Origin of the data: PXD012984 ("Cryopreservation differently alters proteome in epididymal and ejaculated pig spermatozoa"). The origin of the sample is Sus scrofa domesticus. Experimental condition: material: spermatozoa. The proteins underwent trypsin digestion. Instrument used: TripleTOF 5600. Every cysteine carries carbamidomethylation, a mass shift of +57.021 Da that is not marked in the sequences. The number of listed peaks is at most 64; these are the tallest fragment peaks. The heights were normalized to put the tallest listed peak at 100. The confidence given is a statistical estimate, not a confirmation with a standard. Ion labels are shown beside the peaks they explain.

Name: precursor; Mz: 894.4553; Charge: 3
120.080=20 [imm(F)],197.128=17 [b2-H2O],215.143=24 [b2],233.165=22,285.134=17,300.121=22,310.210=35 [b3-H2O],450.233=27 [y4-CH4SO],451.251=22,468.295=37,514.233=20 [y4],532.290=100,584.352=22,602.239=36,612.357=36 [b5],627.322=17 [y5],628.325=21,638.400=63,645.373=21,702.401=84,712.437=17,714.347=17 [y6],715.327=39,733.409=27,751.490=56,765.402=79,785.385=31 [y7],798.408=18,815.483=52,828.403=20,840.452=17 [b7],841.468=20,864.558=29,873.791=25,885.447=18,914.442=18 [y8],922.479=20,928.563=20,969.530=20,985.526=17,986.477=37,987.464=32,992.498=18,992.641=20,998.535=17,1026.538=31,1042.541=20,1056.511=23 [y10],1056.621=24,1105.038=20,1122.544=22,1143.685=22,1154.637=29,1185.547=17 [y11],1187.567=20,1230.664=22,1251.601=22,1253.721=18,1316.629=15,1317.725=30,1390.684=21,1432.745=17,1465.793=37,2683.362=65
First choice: LTLFHVEQGKTLEEAAEASLGYM[+15.9949]K 0.90
PTMs: oxidation on M23
Theoretical neutral mass: 2680.3418 Da
Backbone bonds with an ion: 10 of 23
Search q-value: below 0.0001